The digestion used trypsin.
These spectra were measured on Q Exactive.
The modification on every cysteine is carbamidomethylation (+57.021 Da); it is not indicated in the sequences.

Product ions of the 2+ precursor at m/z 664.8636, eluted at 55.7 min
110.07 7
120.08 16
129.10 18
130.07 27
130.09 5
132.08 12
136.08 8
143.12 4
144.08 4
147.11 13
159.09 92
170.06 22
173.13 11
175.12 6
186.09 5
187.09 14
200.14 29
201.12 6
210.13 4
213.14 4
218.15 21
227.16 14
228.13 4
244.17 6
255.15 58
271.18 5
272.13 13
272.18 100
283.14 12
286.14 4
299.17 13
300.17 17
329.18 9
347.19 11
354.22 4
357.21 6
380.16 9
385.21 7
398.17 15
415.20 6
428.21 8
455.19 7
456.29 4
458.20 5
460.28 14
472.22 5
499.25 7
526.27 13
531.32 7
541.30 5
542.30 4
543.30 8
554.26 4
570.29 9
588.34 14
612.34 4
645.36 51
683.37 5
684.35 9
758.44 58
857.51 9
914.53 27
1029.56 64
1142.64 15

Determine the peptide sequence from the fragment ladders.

Charge 2+ and m/z 664.8636 put the neutral mass of the precursor at 1327.713 Da.

From the C-terminus, the y series, with water plus one proton (19.018) as its origin:
y1 147.11: +128.09 = K
y2 218.15: +71.04 = A
y3 347.19: +129.04 = E
y4 460.28: +113.09 = L/I
y5 531.32: +71.04 = A
y6 588.34: +57.02 = G
y7 645.36: +57.02 = G
y8 758.44: +113.08 = L/I
y9 857.51: +99.07 = V
y10 914.53: +57.02 = G
y11 1029.56: +115.03 = D
y12 1142.64: +113.08 = L/I
How far from the last y ion to MH+? 186.08 = W

Here is the b series, read from the N-terminus and starting from a proton (1.007):
b2 300.17: +299.16 = maybe L/I + W; order not shown
b3 415.20: +115.03 = D
b4 472.22: +57.02 = G

The match is WLDGVLGGALEAK (calculated mass 1327.714 Da). Note that the steps do not separate L from I.

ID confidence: near certain
Annotation: 129.10 -> y(1)-18, 130.09 -> y(1)-17, 147.11 -> y(1), 159.09 -> imm. W, 186.09 -> int GGA, 201.12 -> y(2)-17, 218.15 -> y(2), 228.13 -> int LGG, 272.18 -> a(2), 286.14 -> int LDG, 299.17 -> int LGGA, 300.17 -> b(2), 329.18 -> y(3)-18, 347.19 -> y(3), 385.21 -> int LDGV, 415.20 -> b(3), 460.28 -> y(4), 472.22 -> b(4), 531.32 -> y(5), 588.34 -> y(6), 645.36 -> y(7), 758.44 -> y(8), 857.51 -> y(9), 914.53 -> y(10), 1029.56 -> y(11), 1142.64 -> y(12)